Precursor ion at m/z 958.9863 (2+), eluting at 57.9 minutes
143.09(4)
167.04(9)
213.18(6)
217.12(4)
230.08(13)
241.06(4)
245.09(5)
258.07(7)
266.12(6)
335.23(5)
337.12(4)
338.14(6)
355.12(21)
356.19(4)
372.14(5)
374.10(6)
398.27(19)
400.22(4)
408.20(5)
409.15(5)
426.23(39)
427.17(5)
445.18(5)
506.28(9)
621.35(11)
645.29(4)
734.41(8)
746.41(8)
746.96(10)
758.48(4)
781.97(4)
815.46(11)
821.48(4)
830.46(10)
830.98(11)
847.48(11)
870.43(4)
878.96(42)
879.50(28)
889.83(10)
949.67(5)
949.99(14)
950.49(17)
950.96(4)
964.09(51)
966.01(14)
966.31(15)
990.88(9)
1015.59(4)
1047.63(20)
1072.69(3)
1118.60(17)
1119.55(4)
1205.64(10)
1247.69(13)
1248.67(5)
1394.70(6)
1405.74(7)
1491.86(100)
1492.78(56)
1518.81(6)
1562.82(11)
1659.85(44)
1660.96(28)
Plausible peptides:
1) C(cam)PPAPFEASLLIDSMLR (99%)
PTMs: carbamidomethylation on C1 | Chemical formula: C85H137N21O25S2 | Error: +2.3 ppm | Share of listed intensity explained: 66% | Bonds covered: 12 of 16 | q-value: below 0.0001 | Order not shown by the fragments: S9-L10, S14-R17
Fragment annotation:
* 1491.86 = y13
* 1492.78 = y13 M+1
* 1659.85 = y15
* 878.96 = y16++
* 426.23 = b4
* 1660.96 = y15 M+1
* 355.12 = b3
* 1047.63 = y9
* 398.27 = a4
* 1118.60 = y10
* 949.99 = precursor-H2O++
* 230.08 = a2
* 1247.69 = y11
* 621.35 = y5
* 1562.82 = y14
* 847.48 = y7
* 830.46 = y7-NH3 or y15++
* 506.28 = y4
* 746.41 = y13++
* 734.41 = y6
* 258.07 = b2
* 338.14 = b3-NH3
* 1394.70 = y12
* 408.20 = b4-H2O
* 427.17 = b4 M+1
* 1248.67 = y11 M+1
* 241.06 = b2-NH3
* 870.43 = b8
* 821.48 = y15-H2O++
* 356.19 = b3 M+1
* 1119.55 = y10 M+1
* 781.97 = y14++
* 337.12 = b3-H2O

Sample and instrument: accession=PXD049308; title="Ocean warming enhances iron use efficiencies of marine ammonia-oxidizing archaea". The material is from Nitrosopumilus maritimus SCM1. Conditions of this sample: strain: SCM1; material: whole cells; medium: trace metal clean medium with 1 mM ammonia. Enzymatic digestion was performed using trypsin. Note that the instrument was Orbitrap Fusion. Fragment tolerance: 0.5 m/z.